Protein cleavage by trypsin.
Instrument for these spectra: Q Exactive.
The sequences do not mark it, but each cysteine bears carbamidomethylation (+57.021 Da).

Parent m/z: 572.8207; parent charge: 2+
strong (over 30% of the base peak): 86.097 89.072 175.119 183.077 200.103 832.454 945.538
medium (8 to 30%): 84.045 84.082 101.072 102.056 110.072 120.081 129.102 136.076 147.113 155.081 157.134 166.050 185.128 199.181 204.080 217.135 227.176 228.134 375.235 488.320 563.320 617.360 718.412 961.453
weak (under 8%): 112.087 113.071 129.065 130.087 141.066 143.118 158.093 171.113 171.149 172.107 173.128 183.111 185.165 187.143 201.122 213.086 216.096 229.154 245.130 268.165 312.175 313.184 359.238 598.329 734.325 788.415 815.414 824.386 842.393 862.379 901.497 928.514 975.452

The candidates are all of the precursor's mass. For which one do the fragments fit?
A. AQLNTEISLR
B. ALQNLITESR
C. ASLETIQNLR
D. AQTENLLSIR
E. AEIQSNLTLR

Final answer: A, AQLNTEISLR. Looking at matched b and y ions, we get 9 for A, 5 for B, 1 for C, 5 for D and 1 for E.

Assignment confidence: 99%
Fragment matches: y(1) = 175.119, y(3) = 375.235, y(4) = 488.320, y(5) = 617.360, y(6) = 718.412, y(7) = 832.454, y(8) = 945.538, b(2) = 200.103, b(3) = 313.184, y(1)-NH3 = 158.093, y(8)-NH3 = 928.514, b(2)-NH3 = 183.077, a(2) = 172.107, int. IS-CO = 173.128, int. IS-H2O = 183.111, int. IS = 201.122, int. NT = 216.096, int. LN = 228.134, immonium E-H2O = 84.045, immonium L/I = 86.097, immonium Q = 101.072, immonium E = 102.056, immonium R-NH3 = 112.087